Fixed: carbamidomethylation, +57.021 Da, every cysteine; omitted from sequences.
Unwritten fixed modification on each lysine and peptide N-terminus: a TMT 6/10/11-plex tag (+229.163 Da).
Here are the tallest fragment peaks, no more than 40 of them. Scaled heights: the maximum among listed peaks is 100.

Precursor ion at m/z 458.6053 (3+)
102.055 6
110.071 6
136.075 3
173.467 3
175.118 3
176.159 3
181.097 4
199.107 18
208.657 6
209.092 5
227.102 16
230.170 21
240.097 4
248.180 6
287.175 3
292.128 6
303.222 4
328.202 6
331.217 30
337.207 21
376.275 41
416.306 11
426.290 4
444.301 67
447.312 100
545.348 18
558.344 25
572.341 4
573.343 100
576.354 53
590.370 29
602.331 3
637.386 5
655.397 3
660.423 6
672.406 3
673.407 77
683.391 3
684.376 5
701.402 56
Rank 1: TIEQPEAK
Confidence in the match: 99%
Elemental formula: C55[13C]8H106N12[15N]2O19
Calculated mass: 1372.7968 Da
Precursor mass error: -2.0 ppm
Cleavages seen: 7 of 7
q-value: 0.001
Species: Chaetomium thermophilum
Interpreted peaks:
102.055,immonium E
199.107,int. PE-CO
209.092,int. PE-H2O
227.102,int. PE
230.170,intact tag
303.222,a(1)
328.202,y(4)-H2O++
331.217,b(1)
337.207,y(4)++
376.275,y(1)
416.306,a(2)
426.290,b(2)-H2O
444.301,b(2)
447.312,y(2)
545.348,a(3)
558.344,y(3)-H2O
573.343,b(3)
576.354,y(3)
655.397,y(4)-H2O
673.407,y(4)
683.391,b(4)-H2O
684.376,b(4)-NH3
701.402,b(4)

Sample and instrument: The biological source of the sample is Thermochaetoides thermophila. Sample details: strain: CGMCC 3.17990; material: mycelium; medium: CCM medium; time: 3 days growth; temperature: 30, 50 and 55 °C mixed in one TMT set; fraction: 9. The peptides result from digestion with trypsin. MS2 spectra: HCD, acquired on Q Exactive Plus.